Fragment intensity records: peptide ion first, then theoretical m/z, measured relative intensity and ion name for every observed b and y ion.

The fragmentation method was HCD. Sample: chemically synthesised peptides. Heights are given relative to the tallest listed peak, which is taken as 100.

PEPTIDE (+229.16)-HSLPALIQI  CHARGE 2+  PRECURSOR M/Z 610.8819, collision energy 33
	1089.662 (1) b8+
	961.603 (33) b7+
	848.519 (74) b6+
	735.435 (42) b5+
	664.398 (2) b4+
	654.419 (2) y6+
	567.345 (53) b3+
	545.335 (2) b8++
	481.305 (7) b7++
	454.261 (10) b2+
	424.763 (59) b6++
	373.245 (5) y3+
	368.221 (100) b5++
	367.229 (6) b1+
	332.703 (10) b4++
	260.160 (23) y2+
	132.102 (2) y1+

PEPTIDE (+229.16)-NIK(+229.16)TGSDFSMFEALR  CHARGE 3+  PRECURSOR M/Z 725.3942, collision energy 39
	1360.620 (9) y12+
	1259.573 (8) y11+
	1202.551 (6) y10+
	1115.519 (4) y9+
	1000.492 (49) y8+
	943.990 (13) b13++
	915.985 (9) y14++
	908.471 (27) b12++
	859.443 (10) y13++
	853.424 (9) y7+
	843.950 (18) b11++
	770.416 (49) b10++
	766.392 (7) y6+
	704.895 (58) b9++
	661.379 (22) b8++
	635.351 (9) y5+
	587.845 (100) b7++
	488.283 (8) y4+
	486.816 (10) b5++
	458.305 (13) b4++
	457.297 (17) b2+
	407.781 (20) b3++
	359.240 (35) y3+
	344.213 (38) b1+
	288.203 (7) y2+
	175.119 (78) y1+

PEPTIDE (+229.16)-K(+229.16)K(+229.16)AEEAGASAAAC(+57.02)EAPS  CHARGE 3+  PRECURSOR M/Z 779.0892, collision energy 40
	1031.564 (1) b14++
	967.043 (2) b13++
	887.027 (10) b12++
	851.509 (25) b11++
	815.990 (27) b10++
	780.472 (27) b9++
	736.956 (16) b8++
	701.437 (10) b7++
	672.926 (6) b6++
	637.408 (8) b5++
	587.428 (2) b1+
	572.886 (6) b4++
	508.365 (2) b3++
	472.847 (2) b2++
	274.140 (6) y3+
	203.103 (100) y2+

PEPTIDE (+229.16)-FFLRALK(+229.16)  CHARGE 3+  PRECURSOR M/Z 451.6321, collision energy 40
	977.613 (2) b6+
	793.492 (3) b4+
	716.498 (2) y4+
	637.391 (31) b3+
	560.397 (64) y3+
	524.307 (100) b2+
	489.360 (49) y2+
	488.829 (16) y6++
	432.768 (5) b5++
	415.295 (5) y5++
	397.250 (24) b4++
	377.239 (70) b1+
	376.276 (78) y1+
	358.753 (3) y4++
	245.184 (1) y2++

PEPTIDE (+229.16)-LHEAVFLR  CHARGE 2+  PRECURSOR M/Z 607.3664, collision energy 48
	871.478 (10) y7+
	779.461 (12) b5+
	734.420 (11) y6+
	680.393 (50) b4+
	609.356 (59) b3+
	605.377 (25) y5+
	534.340 (8) y4+
	480.313 (58) b2+
	435.271 (10) y3+
	390.234 (2) b5++
	343.254 (57) b1+
	340.700 (65) b4++
	288.203 (12) y2+
	175.119 (100) y1+

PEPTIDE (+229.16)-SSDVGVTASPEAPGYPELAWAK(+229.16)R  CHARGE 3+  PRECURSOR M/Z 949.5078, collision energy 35
	1901.012 (3) y15+
	1813.980 (9) y14+
	1716.927 (3) y13+
	1587.885 (8) y12+
	1516.847 (68) y11+
	1419.795 (15) y10+
	1362.773 (12) y9+
	1336.702 (4) b22++
	1330.669 (26) b12+
	1259.632 (26) b11+
	1199.710 (100) y8+
	1164.631 (6) y20++
	1115.097 (4) y19++
	1102.657 (8) y7+
	1086.586 (2) y18++
	1037.052 (8) y17++
	1033.536 (86) b9+
	986.528 (5) y16++
	973.614 (12) y6+
	951.010 (9) y15++
	946.504 (48) b8+
	907.494 (29) y14++
	875.467 (40) b7+
	860.530 (12) y5+
	794.446 (33) y12++
	789.493 (12) y4+
	774.419 (76) b6+
	758.927 (91) y11++
	710.401 (4) y10++
	681.890 (11) y9++
	675.351 (70) b5+
	618.330 (34) b4+
	603.414 (6) y3+
	600.359 (48) y8++
	532.377 (4) y2+
	519.261 (71) b3+
	487.311 (14) y6++
	430.769 (5) y5++
	404.234 (6) b2+
	395.250 (4) y4++
	317.202 (8) b1+
	302.211 (2) y3++
	175.119 (15) y1+

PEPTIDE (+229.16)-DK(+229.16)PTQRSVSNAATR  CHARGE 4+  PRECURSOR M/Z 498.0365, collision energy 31
	821.967 (7) b11++
	805.416 (19) y8+
	786.449 (8) b10++
	718.384 (12) y7+
	644.342 (46) y12++
	619.316 (44) y6+
	605.676 (78) b13+++
	571.993 (100) b12+++
	548.983 (96) y13+++
	548.314 (65) b11+++
	532.284 (26) y5+
	524.635 (39) b10+++
	514.811 (26) b5++
	486.621 (7) b9+++
	450.781 (18) b4++
	424.587 (17) b7+++
	418.241 (23) y4+
	395.577 (42) b6+++
	351.731 (46) b2++
	347.204 (15) y3+
	345.197 (34) b1+
	276.167 (11) y2+
	175.119 (56) y1+

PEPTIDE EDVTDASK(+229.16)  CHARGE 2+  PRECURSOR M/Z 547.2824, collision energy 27
	750.419 (68) y5+
	649.372 (62) y4+
	560.220 (11) b5+
	534.345 (64) y3+
	463.308 (100) y2+
	445.193 (10) b4+
	425.248 (11) y6++
	376.276 (36) y1+
	375.713 (21) y5++
	344.145 (23) b3+
	245.077 (39) b2+

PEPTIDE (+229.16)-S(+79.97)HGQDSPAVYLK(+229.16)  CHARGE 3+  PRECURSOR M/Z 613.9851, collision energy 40
	1089.456 (2) b8+
	921.367 (2) b6+
	919.581 (6) y6+
	834.334 (3) b5+
	822.529 (9) y5+
	751.492 (20) y4+
	719.307 (2) b4+
	652.423 (66) y3+
	591.249 (5) b3+
	545.232 (12) b8++
	509.713 (15) b7++
	489.360 (67) y2+
	461.187 (22) b6++
	417.671 (18) b5++
	397.169 (3) b1+
	376.276 (100) y1+
	360.157 (18) b4++
	296.128 (3) b3++
	267.617 (4) b2++

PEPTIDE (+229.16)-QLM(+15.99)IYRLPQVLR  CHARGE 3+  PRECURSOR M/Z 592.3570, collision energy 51
	731.432 (2) b4+
	725.467 (21) y6+
	618.348 (11) b3+
	612.383 (59) y5+
	579.361 (3) y9++
	525.802 (3) b6++
	522.819 (2) y8++
	515.330 (10) y4+
	471.313 (64) b2+
	441.288 (3) y7++
	387.271 (9) y3+
	358.229 (100) b1+
	306.695 (6) y5++
	288.203 (11) y2+
	175.119 (90) y1+

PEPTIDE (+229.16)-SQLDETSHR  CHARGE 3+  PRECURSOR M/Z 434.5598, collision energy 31
	802.414 (11) b5+
	744.327 (44) y6+
	673.372 (55) b4+
	629.300 (38) y5+
	558.345 (27) b3+
	500.258 (43) y4+
	445.261 (100) b2+
	399.210 (41) y3+
	317.202 (17) b1+
	312.178 (13) y2+
	175.119 (21) y1+